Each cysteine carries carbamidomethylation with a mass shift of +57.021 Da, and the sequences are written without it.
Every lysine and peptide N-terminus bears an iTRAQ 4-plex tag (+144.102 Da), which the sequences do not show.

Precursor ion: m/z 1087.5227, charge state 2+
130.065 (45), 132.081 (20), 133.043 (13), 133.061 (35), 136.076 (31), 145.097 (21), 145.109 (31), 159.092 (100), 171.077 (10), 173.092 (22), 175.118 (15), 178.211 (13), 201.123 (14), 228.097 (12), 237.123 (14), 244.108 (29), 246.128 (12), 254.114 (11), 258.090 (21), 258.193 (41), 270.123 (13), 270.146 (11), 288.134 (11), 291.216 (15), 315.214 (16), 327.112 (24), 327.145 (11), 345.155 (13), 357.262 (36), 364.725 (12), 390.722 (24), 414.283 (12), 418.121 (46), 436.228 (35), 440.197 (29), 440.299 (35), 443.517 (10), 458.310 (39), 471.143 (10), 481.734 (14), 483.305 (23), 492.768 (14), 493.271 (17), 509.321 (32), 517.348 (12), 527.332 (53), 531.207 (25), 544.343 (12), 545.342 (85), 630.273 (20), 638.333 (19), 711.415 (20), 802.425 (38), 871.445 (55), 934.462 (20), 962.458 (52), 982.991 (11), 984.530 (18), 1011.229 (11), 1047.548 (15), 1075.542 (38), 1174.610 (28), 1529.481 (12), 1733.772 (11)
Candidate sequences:
1) LVTSPCCIVTSTYGWTAN: 0.99
PTMs: only the fixed ones
Formula: C92[13C]3H148N23[15N]O30S2
Mass error: +0.1 ppm
Share of listed intensity explained: 52%
Organism: Mus musculus
Precursor neutral mass: 2173.031 Da
Peptide ends: one end was not made by the enzyme
Residues whose order the peaks leave open: P5-C6, T10-A17
Assignments: y1 +N at 133.061 | b1 +L at 258.193 | b2 +V at 357.262 | b3 +T at 458.310 | b4 +S at 545.342 | b6 +PC at 802.425 | b7 +C at 962.458 | b8 +I at 1075.542 | b9 +V at 1174.610 | b3-H2O at 440.299 | b4-H2O at 527.332 | a4 at 517.348 | a7 at 934.462 | a8 at 1047.548 | internal GWT-H2O at 327.145 | internal GWT at 345.155 | internal PCC at 418.121 | internal PCCI at 531.207 | internal PCCIV at 630.273 | immonium C(cam) at 133.043 | immonium Y at 136.076 | immonium W at 159.092 | intact tag at 145.109

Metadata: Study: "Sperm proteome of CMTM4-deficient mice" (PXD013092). Organism of origin: Mus musculus. Experimental condition: material: sperm; itraq mix: Cmtm4 knockout and wild type. Proteins were cut into peptides with trypsin. Spectrometer: Q Exactive.